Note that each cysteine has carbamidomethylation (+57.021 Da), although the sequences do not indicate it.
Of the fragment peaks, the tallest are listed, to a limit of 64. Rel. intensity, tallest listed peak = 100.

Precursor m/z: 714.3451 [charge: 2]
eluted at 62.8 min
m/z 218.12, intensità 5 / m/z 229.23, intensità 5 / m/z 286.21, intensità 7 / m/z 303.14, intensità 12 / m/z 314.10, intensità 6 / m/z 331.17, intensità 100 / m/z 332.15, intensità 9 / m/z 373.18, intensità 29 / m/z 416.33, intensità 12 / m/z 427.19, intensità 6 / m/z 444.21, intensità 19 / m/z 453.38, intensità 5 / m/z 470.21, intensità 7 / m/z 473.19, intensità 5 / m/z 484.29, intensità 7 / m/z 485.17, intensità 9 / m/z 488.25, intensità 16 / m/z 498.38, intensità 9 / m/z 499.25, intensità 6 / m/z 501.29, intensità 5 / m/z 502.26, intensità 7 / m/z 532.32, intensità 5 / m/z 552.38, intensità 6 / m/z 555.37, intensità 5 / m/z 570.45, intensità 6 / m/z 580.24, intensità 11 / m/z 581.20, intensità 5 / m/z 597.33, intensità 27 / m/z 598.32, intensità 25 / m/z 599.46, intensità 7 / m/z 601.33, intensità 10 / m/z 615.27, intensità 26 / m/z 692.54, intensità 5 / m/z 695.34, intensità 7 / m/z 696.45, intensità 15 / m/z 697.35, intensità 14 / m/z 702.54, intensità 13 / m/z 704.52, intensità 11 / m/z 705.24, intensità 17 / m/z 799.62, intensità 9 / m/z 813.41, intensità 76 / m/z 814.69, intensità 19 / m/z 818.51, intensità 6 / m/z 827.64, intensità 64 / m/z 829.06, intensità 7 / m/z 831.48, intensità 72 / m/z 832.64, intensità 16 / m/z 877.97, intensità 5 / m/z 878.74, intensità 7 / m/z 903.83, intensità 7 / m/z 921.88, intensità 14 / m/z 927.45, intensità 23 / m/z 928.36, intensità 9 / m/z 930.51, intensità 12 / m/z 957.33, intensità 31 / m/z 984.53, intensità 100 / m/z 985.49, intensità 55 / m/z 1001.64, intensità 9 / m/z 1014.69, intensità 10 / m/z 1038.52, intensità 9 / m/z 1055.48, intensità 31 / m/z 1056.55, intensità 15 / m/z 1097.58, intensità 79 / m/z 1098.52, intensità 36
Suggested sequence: CGIIGNPDLDPEK, 99%
Modified residues: only the fixed ones
Monoisotopic mass: 1426.6762 Da
Precursor error: -0.4 ppm
Intensity explained: 61%
Bond coverage: 8 of 12
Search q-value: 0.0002
Protein's organism: Myxococcus xanthus
Neutral mass: 1426.676 Da
Peak annotations:
218.12 b2
303.14 a3
314.10 b3-17
331.17 b3
373.18 y3
416.33 a4
427.19 b4-17
444.21 b4
470.21 y4-18
473.19 a5
488.25 y4
501.29 b5
597.33 b6-18
601.33 y5
615.27 b6
695.34 b7-17
705.24 parent-18^2
813.41 y7
927.45 y8
928.36 y8 M+1
984.53 y9
985.49 y9 M+1
1038.52 b10-17
1055.48 b10
1056.55 b10 M+1
1097.58 y10
1098.52 y10 M+1

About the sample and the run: Sampled organism(s): Myxococcus xanthus DK 1622. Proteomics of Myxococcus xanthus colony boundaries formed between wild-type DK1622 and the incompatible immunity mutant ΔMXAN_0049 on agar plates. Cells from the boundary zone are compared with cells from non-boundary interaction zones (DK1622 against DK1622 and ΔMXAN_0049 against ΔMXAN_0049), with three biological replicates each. The sample: strain: DK1622; material: colony cells from interaction zone; medium: CTT agar (1.5%); pairing: wild type with wild type (non-boundary); genotype: wild type. The protein sample was treated with trypsin for digestion. For these measurements the instrument was LTQ Orbitrap Velos and fragmentation was done by CID. Fragments were measured at unit resolution, so match them within 0.5 m/z.